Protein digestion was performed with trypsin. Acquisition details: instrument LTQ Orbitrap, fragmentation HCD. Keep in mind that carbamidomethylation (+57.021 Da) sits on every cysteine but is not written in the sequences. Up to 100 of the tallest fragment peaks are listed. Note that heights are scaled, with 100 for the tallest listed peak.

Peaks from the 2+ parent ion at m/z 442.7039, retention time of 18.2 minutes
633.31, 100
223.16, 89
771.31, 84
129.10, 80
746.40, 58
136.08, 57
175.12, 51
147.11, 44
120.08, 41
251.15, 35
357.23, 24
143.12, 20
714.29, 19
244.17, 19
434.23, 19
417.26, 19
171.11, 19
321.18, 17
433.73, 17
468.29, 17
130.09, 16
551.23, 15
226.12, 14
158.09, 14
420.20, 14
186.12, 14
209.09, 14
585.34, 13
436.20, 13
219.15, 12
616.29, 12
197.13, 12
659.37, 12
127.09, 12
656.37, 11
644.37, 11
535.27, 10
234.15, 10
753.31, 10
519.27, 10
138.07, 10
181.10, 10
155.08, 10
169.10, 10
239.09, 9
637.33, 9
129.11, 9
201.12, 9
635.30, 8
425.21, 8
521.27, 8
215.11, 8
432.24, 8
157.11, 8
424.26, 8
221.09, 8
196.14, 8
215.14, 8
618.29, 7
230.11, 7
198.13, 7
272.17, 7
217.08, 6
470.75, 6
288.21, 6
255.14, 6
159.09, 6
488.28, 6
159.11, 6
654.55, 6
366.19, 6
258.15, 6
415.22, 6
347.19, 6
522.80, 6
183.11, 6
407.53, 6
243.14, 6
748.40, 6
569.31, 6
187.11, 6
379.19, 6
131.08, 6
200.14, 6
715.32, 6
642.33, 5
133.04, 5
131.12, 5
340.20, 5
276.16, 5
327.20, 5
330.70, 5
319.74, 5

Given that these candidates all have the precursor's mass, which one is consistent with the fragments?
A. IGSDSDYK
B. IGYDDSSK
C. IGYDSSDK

Choose B, IGYDDSSK. Compare the matched b and y ions: 6 for A, 8 for B and 6 for C.

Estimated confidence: 99%
Fragment assignments: y1-H2O = 129.10, y1-NH3 = 130.09, Imm-Y = 136.08, a2 = 143.12, y1 = 147.11, b2 = 171.11, y2 = 234.15, y3 = 321.18, y4 = 436.20, y5 = 551.23, y6 = 714.29, y7-H2O = 753.31, y7 = 771.31